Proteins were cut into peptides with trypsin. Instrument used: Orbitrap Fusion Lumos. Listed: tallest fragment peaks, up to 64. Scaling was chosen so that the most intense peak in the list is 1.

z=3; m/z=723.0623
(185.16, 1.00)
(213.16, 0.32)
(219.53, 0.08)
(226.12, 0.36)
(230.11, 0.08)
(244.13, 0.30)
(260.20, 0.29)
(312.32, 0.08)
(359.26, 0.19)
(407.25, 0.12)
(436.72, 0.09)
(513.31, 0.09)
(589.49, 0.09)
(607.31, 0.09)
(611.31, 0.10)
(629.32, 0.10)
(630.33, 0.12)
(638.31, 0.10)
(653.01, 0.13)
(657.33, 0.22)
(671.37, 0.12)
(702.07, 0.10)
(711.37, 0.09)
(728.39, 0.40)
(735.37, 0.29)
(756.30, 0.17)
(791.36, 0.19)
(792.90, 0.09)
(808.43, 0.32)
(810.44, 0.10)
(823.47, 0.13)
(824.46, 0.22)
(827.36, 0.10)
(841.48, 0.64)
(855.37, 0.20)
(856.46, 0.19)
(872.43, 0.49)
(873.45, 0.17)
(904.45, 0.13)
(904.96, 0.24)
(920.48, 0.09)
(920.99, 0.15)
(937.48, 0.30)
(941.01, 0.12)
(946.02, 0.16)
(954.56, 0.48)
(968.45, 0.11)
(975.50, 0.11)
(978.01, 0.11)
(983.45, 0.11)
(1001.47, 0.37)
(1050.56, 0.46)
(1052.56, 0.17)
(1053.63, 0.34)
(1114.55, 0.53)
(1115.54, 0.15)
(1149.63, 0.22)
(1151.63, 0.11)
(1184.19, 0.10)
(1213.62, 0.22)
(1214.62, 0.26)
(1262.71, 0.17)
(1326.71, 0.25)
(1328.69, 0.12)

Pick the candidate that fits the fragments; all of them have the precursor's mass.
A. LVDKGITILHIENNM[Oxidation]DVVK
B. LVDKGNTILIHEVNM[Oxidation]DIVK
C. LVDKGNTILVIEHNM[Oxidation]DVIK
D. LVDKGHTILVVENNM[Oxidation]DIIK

Option C, LVDKGNTILVIEHNM[Oxidation]DVIK.

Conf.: 99%
Fragment ions:
- 185.16: a2
- 213.16: b2
- 244.13: internal DK
- 260.20: y2
- 359.26: y3
- 436.72: y7^2
- 513.31: b5
- 607.31: y10^2
- 671.37: y6-CH4SO
- 711.37: b7-NH3
- 728.39: b7
- 735.37: y6
- 808.43: y7-CH4SO
- 823.47: b8-H2O
- 824.46: y15-CH4SO^2
- 841.48: b8
- 856.46: y15^2
- 872.43: y7
- 904.96: b16^2
- 937.48: y8-CH4SO
- 946.02: y17-CH4SO^2
- 954.56: b9
- 978.01: y17^2
- 983.45: y8-H2O
- 1001.47: y8
- 1050.56: y9-CH4SO
- 1053.63: b10
- 1114.55: y9
- 1149.63: y10-CH4SO
- 1213.62: y10
- 1214.62: y10 M+1
- 1262.71: y11-CH4SO
- 1326.71: y11